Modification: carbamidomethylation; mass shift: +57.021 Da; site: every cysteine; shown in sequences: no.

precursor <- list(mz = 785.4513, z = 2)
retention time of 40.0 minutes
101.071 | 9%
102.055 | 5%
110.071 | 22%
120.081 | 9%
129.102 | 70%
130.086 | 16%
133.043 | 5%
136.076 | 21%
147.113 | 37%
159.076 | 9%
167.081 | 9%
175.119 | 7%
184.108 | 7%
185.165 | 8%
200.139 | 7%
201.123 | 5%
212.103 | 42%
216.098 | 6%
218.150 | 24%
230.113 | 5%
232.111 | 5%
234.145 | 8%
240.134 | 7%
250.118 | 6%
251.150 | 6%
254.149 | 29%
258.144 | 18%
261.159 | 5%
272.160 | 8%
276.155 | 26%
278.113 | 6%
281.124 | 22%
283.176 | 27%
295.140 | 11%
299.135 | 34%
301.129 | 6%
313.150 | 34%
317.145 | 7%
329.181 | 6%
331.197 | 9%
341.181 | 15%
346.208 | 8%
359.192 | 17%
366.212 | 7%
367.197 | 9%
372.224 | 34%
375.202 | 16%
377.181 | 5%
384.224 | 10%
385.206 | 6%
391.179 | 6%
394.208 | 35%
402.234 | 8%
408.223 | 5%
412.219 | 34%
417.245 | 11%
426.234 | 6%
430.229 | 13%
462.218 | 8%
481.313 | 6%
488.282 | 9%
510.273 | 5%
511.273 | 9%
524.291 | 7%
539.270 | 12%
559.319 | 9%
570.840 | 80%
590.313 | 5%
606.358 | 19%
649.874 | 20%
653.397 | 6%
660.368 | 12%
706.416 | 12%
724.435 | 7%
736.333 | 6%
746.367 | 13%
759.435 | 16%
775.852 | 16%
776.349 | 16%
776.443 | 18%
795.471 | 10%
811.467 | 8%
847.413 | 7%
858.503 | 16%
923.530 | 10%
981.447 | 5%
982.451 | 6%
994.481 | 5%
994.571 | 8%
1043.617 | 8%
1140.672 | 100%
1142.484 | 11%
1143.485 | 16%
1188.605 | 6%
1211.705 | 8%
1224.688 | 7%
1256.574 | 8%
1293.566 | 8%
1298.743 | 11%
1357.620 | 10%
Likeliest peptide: GTISAPGKVVTAAAQAK [99%]
PTMs: none; Precursor error: -0.4 ppm; Taxon: Homo sapiens; Observed mass: 1568.888 Da; Order not shown by the fragments: G1-T2, G7-K8
Fragment annotation: y1+ = 147.11, y2+ = 218.15, y3+ = 346.21, y4+ = 417.25, y5+ = 488.28, y6+ = 559.32, y7+ = 660.37, y8+ = 759.44, y9+ = 858.50, y11+ = 1043.62, y12+ = 1140.67, y12++ = 570.84, y13+ = 1211.71, y13++ = 606.36, y14+ = 1298.74, y14++ = 649.87, y15++ = 706.42, b2+ = 159.08, b3+ = 272.16, b4+ = 359.19, b5+ = 430.23, b9+ = 811.47, b14+ = 1224.69, y1-H2O+ = 129.10, y1-NH3+ = 130.09, y2-H2O+ = 200.14, y2-NH3+ = 201.12, y3-NH3+ = 329.18, b3-H2O+ = 254.15, b4-H2O+ = 341.18, b5-H2O+ = 412.22, a4+ = 331.20, a5+ = 402.23, precursor-H2O++ = 776.44, internal PGK = 283.18, internal SAPG = 313.15, internal PGKVV = 481.31, Imm-Q = 101.07

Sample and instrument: Species of origin: Homo sapiens. Experimental condition: method: strong cation exchange fractionation; extract: strong cation exchange peptide fraction; fraction: SCX fraction 5. Proteins were subjected to digestion with trypsin. Frag. method: HCD.